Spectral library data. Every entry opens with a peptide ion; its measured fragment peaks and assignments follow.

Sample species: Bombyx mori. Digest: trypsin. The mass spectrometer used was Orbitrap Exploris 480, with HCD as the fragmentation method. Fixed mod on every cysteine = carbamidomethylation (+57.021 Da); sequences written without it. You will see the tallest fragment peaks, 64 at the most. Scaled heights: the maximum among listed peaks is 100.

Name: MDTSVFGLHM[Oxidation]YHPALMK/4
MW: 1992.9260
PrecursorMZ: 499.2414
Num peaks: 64
159.093 85
159.114 46
161.093 15
169.098 28
171.080 15
174.059 32
175.120 57
183.114 53
186.125 15
187.109 17
189.088 54
199.072 23
199.181 13
201.071 31
201.125 49
217.102 47
219.081 21 a2
227.085 18
227.177 13
232.142 71
243.135 18
245.098 29
247.076 34 b2
249.162 12
258.625 13
268.094 26
270.146 14
278.155 28 y2
280.169 17 y5++
282.183 22
286.105 36
304.164 38
333.192 19
347.171 24
368.659 16
391.245 15 y3
462.279 18 y4
510.226 13
516.243 33
540.279 21 y9-CH4SO++
559.332 56 y5
567.257 80
571.315 18
572.277 19 y9++
577.308 14
625.342 15
635.322 14
647.350 14
657.336 21 y11++
698.868 15 y12-CH4SO++
699.376 16 y12-CH4SO++ 13C
720.418 15
722.418 12
727.427 18
730.868 15 y12++
731.362 18
752.358 15
753.336 100
815.410 16 y14-NH3++
824.374 31
859.461 17 y7
942.494 18 y8-CH4SO
943.477 13
1006.487 17 y8
Confidence: 99%

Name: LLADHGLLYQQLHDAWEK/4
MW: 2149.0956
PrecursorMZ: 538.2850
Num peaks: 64
156.078 9
157.135 9
159.093 62 immonium W
169.135 30
171.114 9 int GL
175.121 12
181.099 7
195.090 8 int HG
197.130 11
199.182 100 a2
225.100 8 int DH-CO
227.177 22 b2
240.137 7
253.095 27 int DH
254.152 9
258.147 22 y2-H2O
276.158 13 y2
284.173 10
292.132 11 int YQ
306.122 12
324.132 26 int ADH
381.155 12 int ADHG
393.188 15 y6++
409.224 9
437.219 15 int LADH
449.730 9 y7++
462.238 14 y3
466.244 8
494.239 29 int QLHD
510.214 7 int HDAW
513.284 22
533.274 25 y4
569.276 9 y9-NH3++
607.326 41 b6
614.333 21
639.258 10
648.305 29 y5
661.391 7
699.321 10
702.162 7
720.404 26 b7
752.356 9
770.386 10
773.236 8
785.364 58 y6
800.411 11
801.228 26
801.404 7
846.382 7
847.386 8
866.432 9
883.474 10
898.448 34 y7
900.286 19
962.426 11
1008.489 9 y8-H2O
1009.475 17 y8-NH3
1011.532 9
1026.507 18 y8
1057.515 12
1137.548 7 y9-NH3
1139.583 11
1140.588 11
1317.631 8 y10
Confidence: 99%

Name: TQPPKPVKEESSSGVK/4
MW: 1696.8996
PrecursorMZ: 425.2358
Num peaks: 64
152.084 5
155.083 3
169.135 9
175.121 14
181.098 4
186.124 6
193.098 5
195.078 12
195.115 3
197.130 4
202.121 3 a2
204.136 15
207.077 3
212.104 5 b2-H2O
213.089 4 b2-NH3
221.093 4
223.156 3
226.156 14
228.283 4
230.115 18 b2
249.162 4
251.152 4
260.198 3
261.157 11
262.160 18
292.167 10
303.207 2 y3
310.179 100
318.144 3
323.209 5 int PPK
324.217 5
325.227 4 int KPV
336.159 33
353.160 4
375.238 5
381.178 5
390.242 3 y4
407.219 4
419.180 4
445.245 4
475.747 4 y9++
477.267 3 y5
483.700 3
490.273 5 y14+++
513.286 4
538.303 3
564.304 8 y6
573.811 13 y11++
574.808 3
591.274 5
595.324 4
628.310 4
684.335 2
685.340 11
686.370 8 y13++
693.350 9 y7
694.332 3
804.371 4 y8-H2O
822.394 12 y8
823.387 4
950.492 8 y9
951.479 3
1146.602 7 y11
1147.619 4
Confidence: 98%

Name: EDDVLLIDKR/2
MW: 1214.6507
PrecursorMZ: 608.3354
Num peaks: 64
129.103 12
130.087 5
136.076 7
147.114 9
159.093 6
164.120 9
172.073 4
175.120 34 y1
181.062 5
185.166 4
187.109 12 int DV-CO
197.129 6
198.089 7
199.073 8
199.182 14 int LL-CO
215.104 5 int DV
217.084 6 a2
227.068 17 b2-H2O
227.177 6 int LL
235.084 4
245.078 6 b2
256.110 6
271.141 4
272.174 10
278.156 4
296.198 5
303.216 100 y2
324.084 4
327.184 6
330.132 6 int DDV
339.244 4
342.095 40 b3-H2O
355.179 4
360.106 45 b3
379.205 4
395.158 6
401.220 4 y3-NH3
409.234 5
413.169 26
418.243 17 y3
422.208 4
431.179 11 a4
441.164 17 b4-H2O
459.174 12 b4
502.249 6
531.329 31 y4
537.292 6
544.257 4
554.247 5 b5-H2O
572.259 5 b5
599.301 14
644.413 69 y5
650.380 6
696.351 8
757.498 75 y6
779.420 8
843.413 5
850.457 9
856.571 12 y7
921.498 4
971.596 13 y8
990.521 10
1018.514 6
1103.605 4
Confidence: 99%